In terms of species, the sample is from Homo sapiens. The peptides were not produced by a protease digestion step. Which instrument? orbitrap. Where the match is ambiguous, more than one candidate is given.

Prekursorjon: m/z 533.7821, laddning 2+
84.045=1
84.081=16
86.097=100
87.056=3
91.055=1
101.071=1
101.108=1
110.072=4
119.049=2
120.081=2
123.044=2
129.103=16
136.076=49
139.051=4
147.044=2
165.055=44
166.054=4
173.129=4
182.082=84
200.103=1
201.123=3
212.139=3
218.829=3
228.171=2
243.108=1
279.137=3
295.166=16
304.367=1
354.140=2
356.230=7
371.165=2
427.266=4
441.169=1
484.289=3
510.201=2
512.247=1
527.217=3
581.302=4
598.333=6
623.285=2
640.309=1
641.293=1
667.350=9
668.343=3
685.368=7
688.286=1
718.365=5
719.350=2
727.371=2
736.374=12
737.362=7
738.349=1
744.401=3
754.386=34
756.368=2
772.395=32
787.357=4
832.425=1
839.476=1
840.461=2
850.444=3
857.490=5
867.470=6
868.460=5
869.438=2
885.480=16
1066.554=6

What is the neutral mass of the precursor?
Mass (neutral) 1065.550 Da, computed as (m/z − 1.00728) × 2.

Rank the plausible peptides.
1) KVQAGNSSLY | 99%

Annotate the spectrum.
imm(Q-NH3): 84.045
imm(K-NH3): 84.081
imm(L/I): 86.097
imm(N): 87.056
imm(Q): 101.071
a1: 101.108
imm(Y): 136.076
internal SL-CO: 173.129
y1: 182.082
internal QA: 200.103
internal SL: 201.123
b2: 228.171
internal AGN: 243.108
y2: 295.166
b3: 356.230
internal QAGN: 371.165
b4: 427.266
b5: 484.289
b6-NH3: 581.302
b6: 598.333
b7-H2O: 667.350
b7-NH3: 668.343
b7: 685.368
a8: 744.401
b8-H2O: 754.386
b8: 772.395
a9: 857.490
b9-H2O: 867.470
b9-NH3: 868.460
b9: 885.480
p: 1066.554

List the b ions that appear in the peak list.
b2, b3, b4, b5, b6, b7, b8 and b9.

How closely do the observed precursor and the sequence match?
+3.9 ppm, based on a calculated m/z of 533.7800.

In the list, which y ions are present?
y1 and y2.

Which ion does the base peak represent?
m/z 86.097, ion imm(L/I), the immonium ion of leucine or isoleucine.